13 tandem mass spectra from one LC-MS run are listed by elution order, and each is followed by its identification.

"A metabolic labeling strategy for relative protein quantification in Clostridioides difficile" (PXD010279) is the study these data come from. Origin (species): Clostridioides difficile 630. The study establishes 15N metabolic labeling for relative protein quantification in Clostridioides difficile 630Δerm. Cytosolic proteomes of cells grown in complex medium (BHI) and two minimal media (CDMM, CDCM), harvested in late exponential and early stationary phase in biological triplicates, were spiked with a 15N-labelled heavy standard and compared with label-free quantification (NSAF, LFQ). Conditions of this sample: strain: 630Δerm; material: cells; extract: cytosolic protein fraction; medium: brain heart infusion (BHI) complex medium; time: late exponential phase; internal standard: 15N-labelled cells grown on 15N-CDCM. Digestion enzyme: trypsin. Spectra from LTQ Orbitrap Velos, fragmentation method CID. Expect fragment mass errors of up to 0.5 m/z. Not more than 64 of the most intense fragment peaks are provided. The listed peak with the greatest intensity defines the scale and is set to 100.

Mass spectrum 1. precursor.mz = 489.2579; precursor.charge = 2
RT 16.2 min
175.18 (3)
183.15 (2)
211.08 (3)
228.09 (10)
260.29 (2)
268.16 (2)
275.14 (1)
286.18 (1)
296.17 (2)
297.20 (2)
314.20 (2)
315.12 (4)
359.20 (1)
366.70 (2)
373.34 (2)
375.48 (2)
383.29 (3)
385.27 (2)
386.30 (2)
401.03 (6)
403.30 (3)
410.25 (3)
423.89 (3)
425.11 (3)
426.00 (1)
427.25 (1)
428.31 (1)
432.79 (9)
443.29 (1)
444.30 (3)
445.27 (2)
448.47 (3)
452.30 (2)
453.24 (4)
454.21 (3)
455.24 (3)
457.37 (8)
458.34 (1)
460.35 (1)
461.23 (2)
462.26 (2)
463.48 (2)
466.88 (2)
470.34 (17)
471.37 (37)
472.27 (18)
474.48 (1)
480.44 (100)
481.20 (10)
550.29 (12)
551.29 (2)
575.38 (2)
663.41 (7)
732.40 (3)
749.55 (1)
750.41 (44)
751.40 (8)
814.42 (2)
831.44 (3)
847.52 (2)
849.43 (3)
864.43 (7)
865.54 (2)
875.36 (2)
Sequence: INSIM(+15.99)QQK
Chance of being right: 99%
Other contenders: none in contention
Elemental formula: C40H72N12O14S; Calculated mass: 976.5012 Da; Precursor error: +0.1 ppm; Explained intensity: 55%; Backbone bonds with an ion: 6 of 7; Precursor neutral mass: 976.501 Da
Identified fragments: 211.08 is b2-NH3, 228.09 is b2, 315.12 is b3, 403.30 is y3, 410.25 is b4-H2O, 432.79 is y7++, 480.44 is precursor-H2O++, 550.29 is y4, 551.29 is y4 isotope, 663.41 is y5, 732.40 is y6-H2O, 750.41 is y6, 751.40 is y6 isotope, 831.44 is b7, 864.43 is y7, 865.54 is y7 isotope

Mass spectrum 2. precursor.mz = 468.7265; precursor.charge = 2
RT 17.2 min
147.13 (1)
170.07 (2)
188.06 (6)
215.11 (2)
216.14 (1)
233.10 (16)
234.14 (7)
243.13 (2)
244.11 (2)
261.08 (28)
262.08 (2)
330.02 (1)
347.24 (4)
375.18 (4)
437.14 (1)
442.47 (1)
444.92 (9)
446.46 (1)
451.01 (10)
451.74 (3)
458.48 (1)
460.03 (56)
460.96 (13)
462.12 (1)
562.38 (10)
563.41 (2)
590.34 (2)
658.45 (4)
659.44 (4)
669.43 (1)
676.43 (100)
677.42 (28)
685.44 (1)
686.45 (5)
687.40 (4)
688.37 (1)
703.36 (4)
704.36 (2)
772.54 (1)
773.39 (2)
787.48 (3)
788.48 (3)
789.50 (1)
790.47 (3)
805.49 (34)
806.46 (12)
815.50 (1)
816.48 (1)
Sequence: MENTNLSK
Chance of being right: 99%
Other contenders: none in contention
Elemental formula: C37H65N11O15S; Calculated mass: 935.4382 Da; Precursor error: +0.2 ppm; Explained intensity: 81%; Backbone bonds with an ion: 5 of 7; Precursor neutral mass: 935.438 Da
Identified fragments: 147.13 is y1, 233.10 is a2, 234.14 is y2, 244.11 is b2-NH3, 261.08 is b2, 375.18 is b3, 460.03 is precursor-H2O++, 562.38 is y5, 563.41 is y5 isotope, 658.45 is y6-H2O, 676.43 is y6, 677.42 is y6 isotope, 686.45 is b6-NH3, 703.36 is b6, 704.36 is b6 isotope, 773.39 is b7-NH3, 787.48 is y7-H2O, 788.48 is y7-NH3, 789.50 is y7-NH3 isotope, 790.47 is b7, 805.49 is y7, 806.46 is y7 isotope

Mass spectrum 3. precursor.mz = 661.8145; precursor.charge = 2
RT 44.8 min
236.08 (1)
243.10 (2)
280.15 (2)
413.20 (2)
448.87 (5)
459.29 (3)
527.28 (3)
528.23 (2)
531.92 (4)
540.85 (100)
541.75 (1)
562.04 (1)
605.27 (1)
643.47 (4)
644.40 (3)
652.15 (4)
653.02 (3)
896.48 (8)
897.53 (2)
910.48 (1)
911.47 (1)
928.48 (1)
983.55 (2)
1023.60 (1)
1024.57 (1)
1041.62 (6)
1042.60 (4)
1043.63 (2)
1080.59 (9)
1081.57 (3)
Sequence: IEPSPYWM(+15.99)QR
Chance of being right: 90%
Other contenders: none in contention
Elemental formula: C60H87N15O17S; Calculated mass: 1321.6125 Da; Precursor error: +1.5 ppm; Explained intensity: 71%; Backbone bonds with an ion: 2 of 9; Precursor neutral mass: 1321.614 Da
Identified fragments: 448.87 is y6++, 531.92 is y8-H2O++, 540.85 is y8++, 896.48 is y6, 897.53 is y6 isotope, 1080.59 is y8, 1081.57 is y8 isotope

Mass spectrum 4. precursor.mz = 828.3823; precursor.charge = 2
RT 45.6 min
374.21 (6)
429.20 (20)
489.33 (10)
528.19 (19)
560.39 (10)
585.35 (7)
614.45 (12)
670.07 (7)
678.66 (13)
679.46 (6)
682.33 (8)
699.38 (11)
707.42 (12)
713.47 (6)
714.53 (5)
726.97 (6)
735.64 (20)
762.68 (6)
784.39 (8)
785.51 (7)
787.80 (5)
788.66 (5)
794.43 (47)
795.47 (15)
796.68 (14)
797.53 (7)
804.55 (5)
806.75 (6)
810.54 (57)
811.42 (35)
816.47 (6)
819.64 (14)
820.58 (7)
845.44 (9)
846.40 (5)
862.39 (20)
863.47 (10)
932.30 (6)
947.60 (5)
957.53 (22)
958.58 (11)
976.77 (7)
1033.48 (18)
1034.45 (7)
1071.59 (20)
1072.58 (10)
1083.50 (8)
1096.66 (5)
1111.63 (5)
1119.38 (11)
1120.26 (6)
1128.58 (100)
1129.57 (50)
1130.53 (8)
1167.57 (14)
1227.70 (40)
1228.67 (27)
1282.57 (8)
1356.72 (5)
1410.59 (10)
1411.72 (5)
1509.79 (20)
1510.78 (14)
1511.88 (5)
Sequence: DALEVGNYSM(+15.99)ADQVK
Chance of being right: 99%
Other contenders: none in contention
Elemental formula: C69H110N18O27S; Calculated mass: 1654.7509 Da; Precursor error: -0.5 ppm; Explained intensity: 68%; Backbone bonds with an ion: 13 of 14; Precursor neutral mass: 1654.750 Da
Identified fragments: 374.21 is y3, 429.20 is b4, 489.33 is y4, 528.19 is b5, 560.39 is y5, 585.35 is b6, 614.45 is y11++, 682.33 is b7-NH3, 699.38 is b7, 707.42 is y6, 735.64 is y13++, 794.43 is y7, 795.47 is y7 isotope, 819.64 is precursor-H2O++, 845.44 is b8-NH3, 846.40 is b8-NH3 isotope, 862.39 is b8, 863.47 is b8 isotope, 957.53 is y8, 958.58 is y8 isotope, 1071.59 is y9, 1072.58 is y9 isotope, 1096.66 is b10, 1111.63 is y10-NH3, 1128.58 is y10, 1129.57 is y10 isotope, 1167.57 is b11, 1227.70 is y11, 1228.67 is y11 isotope, 1282.57 is b12, 1356.72 is y12, 1410.59 is b13, 1411.72 is b13 isotope, 1509.79 is b14, 1510.78 is b14 isotope

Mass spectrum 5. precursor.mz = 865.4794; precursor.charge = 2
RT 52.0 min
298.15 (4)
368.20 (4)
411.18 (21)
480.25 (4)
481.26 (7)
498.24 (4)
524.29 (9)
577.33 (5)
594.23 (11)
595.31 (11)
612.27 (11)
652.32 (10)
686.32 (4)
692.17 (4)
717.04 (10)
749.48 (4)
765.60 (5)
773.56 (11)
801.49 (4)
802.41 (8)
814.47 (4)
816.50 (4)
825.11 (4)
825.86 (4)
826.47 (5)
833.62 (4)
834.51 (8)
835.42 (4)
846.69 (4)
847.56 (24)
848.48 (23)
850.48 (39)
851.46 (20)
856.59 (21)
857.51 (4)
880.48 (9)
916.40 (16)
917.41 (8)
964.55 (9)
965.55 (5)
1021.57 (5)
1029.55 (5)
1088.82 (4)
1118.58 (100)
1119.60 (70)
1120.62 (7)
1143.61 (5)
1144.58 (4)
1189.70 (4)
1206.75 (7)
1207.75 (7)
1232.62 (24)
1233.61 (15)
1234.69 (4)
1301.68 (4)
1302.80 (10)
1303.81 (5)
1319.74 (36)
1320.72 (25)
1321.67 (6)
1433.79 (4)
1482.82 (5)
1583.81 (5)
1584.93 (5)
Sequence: AIILSNPGNPTGAIYTK
Chance of being right: 99%
Other contenders: none in contention
Elemental formula: C78H128N20O24; Calculated mass: 1728.9410 Da; Precursor error: +1.9 ppm; Explained intensity: 68%; Backbone bonds with an ion: 12 of 16; Precursor neutral mass: 1728.944 Da
Identified fragments: 298.15 is b3, 411.18 is y3, 480.25 is b5-H2O, 481.26 is b5-NH3, 498.24 is b5, 524.29 is y4, 577.33 is y5-H2O, 594.23 is b6-H2O, 595.31 is y5 or b6-NH3, 612.27 is b6, 652.32 is y6, 717.04 is y14++, 749.48 is b8-NH3, 773.56 is y15++, 850.48 is y8, 851.46 is y8 isotope, 856.59 is precursor-H2O++, 880.48 is b9, 964.55 is y9, 965.55 is y9 isotope, 1021.57 is y10, 1118.58 is y11, 1119.60 is y11 isotope, 1189.70 is b13-NH3, 1206.75 is b13, 1232.62 is y12, 1233.61 is y12 isotope, 1319.74 is y13 or b14, 1482.82 is b15, 1583.81 is b16, 1584.93 is b16 isotope

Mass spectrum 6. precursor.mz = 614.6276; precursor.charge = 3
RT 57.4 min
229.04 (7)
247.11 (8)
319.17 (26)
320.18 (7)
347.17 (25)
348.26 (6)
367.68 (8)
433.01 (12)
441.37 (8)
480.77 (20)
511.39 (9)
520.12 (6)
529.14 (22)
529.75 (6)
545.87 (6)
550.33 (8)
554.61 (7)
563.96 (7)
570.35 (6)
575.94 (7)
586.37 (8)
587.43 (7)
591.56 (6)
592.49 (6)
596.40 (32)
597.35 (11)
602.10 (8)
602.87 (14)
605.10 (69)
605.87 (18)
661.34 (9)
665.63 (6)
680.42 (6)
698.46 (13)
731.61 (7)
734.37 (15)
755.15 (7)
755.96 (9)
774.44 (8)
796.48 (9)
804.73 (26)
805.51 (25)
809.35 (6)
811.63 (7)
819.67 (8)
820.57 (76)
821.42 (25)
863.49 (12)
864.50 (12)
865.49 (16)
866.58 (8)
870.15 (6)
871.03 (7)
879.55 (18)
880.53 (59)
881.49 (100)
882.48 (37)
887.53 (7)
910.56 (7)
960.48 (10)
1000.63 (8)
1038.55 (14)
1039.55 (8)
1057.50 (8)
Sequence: FTLAGQTYPEPSPYDR
Chance of being right: 90%
Other contenders: none in contention
Elemental formula: C84H120N20O27; Calculated mass: 1840.8632 Da; Precursor error: -1.2 ppm; Explained intensity: 13%; Backbone bonds with an ion: 5 of 15; Precursor neutral mass: 1840.861 Da
Identified fragments: 319.17 is y5++, 367.68 is y6++, 480.77 is y8++, 545.87 is b10-H2O++, 550.33 is y4, 734.37 is y6, 863.49 is y7, 865.49 is b8-NH3, 866.58 is b8-NH3 isotope, 960.48 is y8

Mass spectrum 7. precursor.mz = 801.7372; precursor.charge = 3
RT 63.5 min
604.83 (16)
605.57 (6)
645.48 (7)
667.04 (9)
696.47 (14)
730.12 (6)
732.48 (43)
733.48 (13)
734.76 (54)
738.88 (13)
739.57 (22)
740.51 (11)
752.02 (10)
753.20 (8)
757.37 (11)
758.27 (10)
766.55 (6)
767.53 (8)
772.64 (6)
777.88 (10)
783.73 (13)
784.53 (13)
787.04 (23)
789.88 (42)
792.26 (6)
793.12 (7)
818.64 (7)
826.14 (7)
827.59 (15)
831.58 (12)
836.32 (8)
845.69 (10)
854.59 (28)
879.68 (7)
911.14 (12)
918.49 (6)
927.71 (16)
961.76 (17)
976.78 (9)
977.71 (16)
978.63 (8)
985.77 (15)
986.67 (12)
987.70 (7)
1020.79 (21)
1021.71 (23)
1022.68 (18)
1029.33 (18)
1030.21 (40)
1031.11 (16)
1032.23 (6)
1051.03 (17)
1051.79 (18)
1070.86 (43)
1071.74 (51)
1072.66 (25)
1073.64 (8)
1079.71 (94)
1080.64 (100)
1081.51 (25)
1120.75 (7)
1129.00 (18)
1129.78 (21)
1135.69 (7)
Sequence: LAPSLTLGC(+71.04)GSWGGNSVSENVGVK
Chance of being right: 90%
Other contenders: none in contention
Elemental formula: C103H167N29O35S; Calculated mass: 2402.1900 Da; Precursor error: -0.1 ppm; Explained intensity: 41%; Backbone bonds with an ion: 11 of 23; Precursor neutral mass: 2402.190 Da
Identified fragments: 645.48 is y6, 667.04 is y13++, 696.47 is b7, 730.12 is y15-H2O++, 732.48 is y7, 733.48 is y7 isotope, 734.76 is b15-H2O++, 787.04 is b16++, 826.14 is y16++, 831.58 is y8, 854.59 is y17++, 911.14 is y18++, 918.49 is y9, 927.71 is b9, 961.76 is y19++, 1070.86 is b22-H2O++, 1071.74 is b11, 1072.66 is b11 isotope, 1079.71 is b22++

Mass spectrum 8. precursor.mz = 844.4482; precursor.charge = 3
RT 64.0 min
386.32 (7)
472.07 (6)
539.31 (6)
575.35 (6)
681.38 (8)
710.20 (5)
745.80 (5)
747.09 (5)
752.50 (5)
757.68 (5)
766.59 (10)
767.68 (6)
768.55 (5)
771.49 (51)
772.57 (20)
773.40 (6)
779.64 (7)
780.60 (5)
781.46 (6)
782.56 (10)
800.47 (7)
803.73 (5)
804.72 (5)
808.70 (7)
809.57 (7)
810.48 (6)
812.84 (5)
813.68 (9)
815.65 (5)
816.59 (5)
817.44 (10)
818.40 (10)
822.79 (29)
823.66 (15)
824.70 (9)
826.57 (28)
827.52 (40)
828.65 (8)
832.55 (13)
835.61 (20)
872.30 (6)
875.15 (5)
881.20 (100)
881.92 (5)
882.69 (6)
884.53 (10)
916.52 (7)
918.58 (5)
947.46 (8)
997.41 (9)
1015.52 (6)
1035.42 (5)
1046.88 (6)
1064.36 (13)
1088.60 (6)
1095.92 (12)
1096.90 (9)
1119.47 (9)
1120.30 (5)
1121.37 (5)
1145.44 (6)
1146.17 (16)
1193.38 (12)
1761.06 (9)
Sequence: VVQIVTGATNISEGDYIPVAVNGSK
Chance of being right: 90%
Other contenders: none in contention
Elemental formula: C111H183N29O38; Calculated mass: 2530.3279 Da; Precursor error: -2.0 ppm; Explained intensity: 38%; Backbone bonds with an ion: 9 of 24; Precursor neutral mass: 2530.323 Da
Identified fragments: 386.32 is y8++, 539.31 is b5, 575.35 is y6, 771.49 is y8, 772.57 is y8 isotope, 815.65 is b16-H2O++, 881.20 is b17++, 882.69 is y17++, 884.53 is y9, 997.41 is y20++, 1046.88 is y21++, 1064.36 is b21++, 1121.37 is b22++, 1193.38 is b24++, 1761.06 is b17

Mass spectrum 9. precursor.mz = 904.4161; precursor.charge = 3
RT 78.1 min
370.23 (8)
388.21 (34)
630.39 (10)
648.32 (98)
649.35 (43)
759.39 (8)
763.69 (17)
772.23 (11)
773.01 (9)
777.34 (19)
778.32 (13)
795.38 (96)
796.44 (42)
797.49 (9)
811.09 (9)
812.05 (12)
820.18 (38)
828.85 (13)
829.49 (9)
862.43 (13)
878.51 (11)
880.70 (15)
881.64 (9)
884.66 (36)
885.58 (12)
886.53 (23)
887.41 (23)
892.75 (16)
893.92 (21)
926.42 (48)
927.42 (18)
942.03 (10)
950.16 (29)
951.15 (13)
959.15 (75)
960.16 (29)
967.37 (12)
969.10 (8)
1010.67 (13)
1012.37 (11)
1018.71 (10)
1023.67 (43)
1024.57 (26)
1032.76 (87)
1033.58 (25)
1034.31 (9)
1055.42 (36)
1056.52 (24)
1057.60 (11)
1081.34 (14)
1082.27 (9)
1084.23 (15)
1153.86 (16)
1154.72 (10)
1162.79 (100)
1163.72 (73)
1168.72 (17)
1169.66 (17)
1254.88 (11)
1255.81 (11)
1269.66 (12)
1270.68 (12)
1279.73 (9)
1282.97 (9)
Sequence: MDTAQTEKPNYYTLEMFPYPSGK
Chance of being right: 99%
Other contenders: none in contention
Elemental formula: C122H179N27O39S2; Calculated mass: 2710.2295 Da; Precursor error: -1.1 ppm; Explained intensity: 54%; Backbone bonds with an ion: 9 of 22; Precursor neutral mass: 2710.226 Da
Identified fragments: 370.23 is y4-H2O, 388.21 is y4, 648.32 is y6, 649.35 is y6 isotope, 777.34 is b7, 795.38 is y7, 796.44 is y7 isotope, 828.85 is b14++, 887.41 is b8-H2O, 926.42 is y8, 927.42 is y8 isotope, 959.15 is b16++, 1023.67 is b17-H2O++ or y17-H2O++, 1032.76 is y17++ or b17++, 1055.42 is y9, 1056.52 is y9 isotope, 1162.79 is b19++, 1254.88 is b21++, 1269.66 is y11, 1282.97 is b22++

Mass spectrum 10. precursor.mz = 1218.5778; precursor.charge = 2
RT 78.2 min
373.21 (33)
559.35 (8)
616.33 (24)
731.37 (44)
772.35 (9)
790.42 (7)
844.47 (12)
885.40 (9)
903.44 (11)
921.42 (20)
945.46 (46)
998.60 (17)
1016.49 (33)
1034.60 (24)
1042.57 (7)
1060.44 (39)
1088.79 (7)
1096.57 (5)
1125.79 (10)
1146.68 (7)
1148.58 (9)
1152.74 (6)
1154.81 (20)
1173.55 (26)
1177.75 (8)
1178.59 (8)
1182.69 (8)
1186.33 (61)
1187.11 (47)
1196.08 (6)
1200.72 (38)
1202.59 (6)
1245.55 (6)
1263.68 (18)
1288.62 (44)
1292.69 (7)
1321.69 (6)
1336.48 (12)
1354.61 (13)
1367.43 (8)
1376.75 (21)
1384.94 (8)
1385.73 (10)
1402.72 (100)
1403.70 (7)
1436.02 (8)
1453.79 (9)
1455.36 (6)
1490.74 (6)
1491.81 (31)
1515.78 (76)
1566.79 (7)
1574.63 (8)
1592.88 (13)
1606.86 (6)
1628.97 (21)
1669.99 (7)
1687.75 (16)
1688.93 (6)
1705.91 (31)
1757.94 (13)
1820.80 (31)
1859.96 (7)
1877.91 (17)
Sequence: TTEFAEELLNDLDTLDGWPEK
Chance of being right: 99%
Other contenders: none in contention
Elemental formula: C108H162N24O40; Calculated mass: 2435.1380 Da; Precursor error: +1.2 ppm; Explained intensity: 68%; Backbone bonds with an ion: 13 of 20; Precursor neutral mass: 2435.141 Da
Identified fragments: 373.21 is y3, 559.35 is y4, 616.33 is y5, 731.37 is y6, 790.42 is b7-H2O, 844.47 is y7, 903.44 is b8-H2O, 921.42 is b8, 945.46 is y8, 1016.49 is b9-H2O, 1034.60 is b9, 1042.57 is y9-H2O, 1060.44 is y9, 1148.58 is b10, 1173.55 is y10, 1245.55 is b11-H2O, 1263.68 is b11, 1288.62 is y11, 1376.75 is b12, 1385.73 is y12-NH3, 1402.72 is y12, 1403.70 is y12 isotope, 1491.81 is b13, 1515.78 is y13, 1574.63 is b14-H2O, 1592.88 is b14, 1628.97 is y14, 1687.75 is b15-H2O, 1705.91 is b15, 1757.94 is y15, 1820.80 is b16, 1859.96 is b17-H2O, 1877.91 is b17

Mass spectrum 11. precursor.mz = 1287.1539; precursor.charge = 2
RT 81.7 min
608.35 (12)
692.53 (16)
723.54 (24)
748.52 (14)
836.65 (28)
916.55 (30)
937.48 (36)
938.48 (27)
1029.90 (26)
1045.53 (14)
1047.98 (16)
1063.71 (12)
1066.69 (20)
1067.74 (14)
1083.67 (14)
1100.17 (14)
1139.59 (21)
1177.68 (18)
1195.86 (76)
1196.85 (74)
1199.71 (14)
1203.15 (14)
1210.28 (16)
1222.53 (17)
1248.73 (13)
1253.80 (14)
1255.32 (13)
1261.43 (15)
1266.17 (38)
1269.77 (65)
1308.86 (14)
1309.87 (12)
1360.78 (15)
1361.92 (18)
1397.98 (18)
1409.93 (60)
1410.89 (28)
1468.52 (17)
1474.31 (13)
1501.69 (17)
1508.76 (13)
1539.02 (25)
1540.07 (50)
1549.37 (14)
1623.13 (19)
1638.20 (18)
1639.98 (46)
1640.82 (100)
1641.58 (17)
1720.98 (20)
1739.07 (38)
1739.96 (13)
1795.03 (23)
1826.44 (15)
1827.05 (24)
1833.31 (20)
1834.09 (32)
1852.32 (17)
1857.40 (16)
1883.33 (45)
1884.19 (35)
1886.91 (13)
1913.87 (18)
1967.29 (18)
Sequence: YVLIAMGSVTETIEETIDYLNAK
Chance of being right: 99%
Other contenders: none in contention
Elemental formula: C115H185N25O39S; Calculated mass: 2572.2982 Da; Precursor error: -1.9 ppm; Explained intensity: 36%; Backbone bonds with an ion: 12 of 22; Precursor neutral mass: 2572.293 Da
Identified fragments: 723.54 is y6, 748.52 is b7, 836.65 is y7, 937.48 is y8, 938.48 is y8 isotope, 1066.69 is y9, 1067.74 is y9 isotope, 1177.68 is y10-H2O, 1195.86 is y10, 1308.86 is y11, 1309.87 is y11 isotope, 1409.93 is y12, 1410.89 is y12 isotope, 1539.02 is y13, 1639.98 is y14, 1739.07 is y15, 1739.96 is y15 isotope, 1883.33 is y17, 1884.19 is y17 isotope

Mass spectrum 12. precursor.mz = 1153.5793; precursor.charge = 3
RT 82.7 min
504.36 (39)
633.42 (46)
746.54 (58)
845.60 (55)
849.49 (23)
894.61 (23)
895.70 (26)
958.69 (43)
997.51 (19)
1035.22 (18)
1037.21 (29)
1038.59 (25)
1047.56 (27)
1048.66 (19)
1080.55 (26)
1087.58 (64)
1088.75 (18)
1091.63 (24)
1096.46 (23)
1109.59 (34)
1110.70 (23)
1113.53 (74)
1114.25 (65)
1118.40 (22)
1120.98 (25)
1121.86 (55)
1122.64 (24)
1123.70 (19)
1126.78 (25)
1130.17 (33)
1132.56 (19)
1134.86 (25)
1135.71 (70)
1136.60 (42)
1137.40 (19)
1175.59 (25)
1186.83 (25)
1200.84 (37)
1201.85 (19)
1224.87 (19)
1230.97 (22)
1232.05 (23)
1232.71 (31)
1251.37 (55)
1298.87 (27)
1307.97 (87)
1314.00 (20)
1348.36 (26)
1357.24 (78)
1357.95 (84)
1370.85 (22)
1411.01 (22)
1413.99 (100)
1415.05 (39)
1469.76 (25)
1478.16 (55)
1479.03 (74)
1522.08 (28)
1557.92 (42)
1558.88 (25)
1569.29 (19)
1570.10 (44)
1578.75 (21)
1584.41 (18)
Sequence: GSAPLEFFFLDEGFGSLDSELLEIVIESLER
Chance of being right: 90%
Other contenders: none in contention
Elemental formula: C159H240N34O52; Calculated mass: 3457.7181 Da; Precursor error: -0.6 ppm; Explained intensity: 50%; Backbone bonds with an ion: 14 of 30; Precursor neutral mass: 3457.716 Da
Identified fragments: 504.36 is y4, 633.42 is y5, 746.54 is y6, 845.60 is y7, 849.49 is b8, 958.69 is y8, 1087.58 is y9, 1088.75 is y9 isotope, 1091.63 is b10-H2O, 1109.59 is b10, 1110.70 is b10 isotope, 1118.40 is y20++, 1130.17 is b21++, 1175.59 is y21++, 1186.83 is b22++, 1200.84 is y10, 1201.85 is y10 isotope, 1251.37 is b23++, 1298.87 is b24-H2O++, 1307.97 is b24++, 1314.00 is y11, 1348.36 is b25-H2O++, 1357.24 is b25++, 1413.99 is b26++, 1478.16 is b27++, 1522.08 is b28++, 1557.92 is b14, 1558.88 is b14 isotope, 1578.75 is b29++

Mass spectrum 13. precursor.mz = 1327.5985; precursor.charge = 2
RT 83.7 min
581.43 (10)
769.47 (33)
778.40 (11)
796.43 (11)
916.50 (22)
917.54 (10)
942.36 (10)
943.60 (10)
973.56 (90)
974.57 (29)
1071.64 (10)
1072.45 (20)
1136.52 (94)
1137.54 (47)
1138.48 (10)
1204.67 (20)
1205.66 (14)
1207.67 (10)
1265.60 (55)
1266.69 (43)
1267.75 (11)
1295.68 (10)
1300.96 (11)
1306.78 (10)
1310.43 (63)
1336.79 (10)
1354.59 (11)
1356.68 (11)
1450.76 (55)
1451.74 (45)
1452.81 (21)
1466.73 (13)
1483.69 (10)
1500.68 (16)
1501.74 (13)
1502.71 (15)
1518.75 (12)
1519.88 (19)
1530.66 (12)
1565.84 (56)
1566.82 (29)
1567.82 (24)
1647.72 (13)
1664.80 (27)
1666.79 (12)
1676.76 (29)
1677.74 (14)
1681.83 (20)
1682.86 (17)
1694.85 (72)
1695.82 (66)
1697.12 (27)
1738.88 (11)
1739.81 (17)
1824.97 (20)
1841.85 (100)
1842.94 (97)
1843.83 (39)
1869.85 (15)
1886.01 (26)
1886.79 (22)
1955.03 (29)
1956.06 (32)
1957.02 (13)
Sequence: GPSWANSLFEDNAEYGFGMYTAVK
Chance of being right: 99%
Other contenders: none in contention
Elemental formula: C121H168N28O38S; Calculated mass: 2653.1795 Da; Precursor error: +1.1 ppm; Explained intensity: 71%; Backbone bonds with an ion: 12 of 23; Precursor neutral mass: 2653.182 Da
Identified fragments: 581.43 is y5, 769.47 is y7, 796.43 is b8-NH3, 916.50 is y8, 917.54 is y8 isotope, 943.60 is b9-NH3, 973.56 is y9, 974.57 is y9 isotope, 1071.64 is b10-H2O, 1136.52 is y10, 1137.54 is y10 isotope, 1204.67 is b11, 1205.66 is b11 isotope, 1265.60 is y11, 1266.69 is y11 isotope, 1336.79 is y12, 1450.76 is y13, 1451.74 is y13 isotope, 1500.68 is b14-H2O, 1518.75 is b14, 1565.84 is y14, 1566.82 is y14 isotope, 1664.80 is b15-NH3, 1676.76 is y15-H2O, 1681.83 is b15, 1682.86 is b15 isotope, 1694.85 is y15, 1695.82 is y15 isotope, 1738.88 is b16, 1841.85 is y16, 1842.94 is y16 isotope, 1886.01 is b17, 1955.03 is y17, 1956.06 is y17 isotope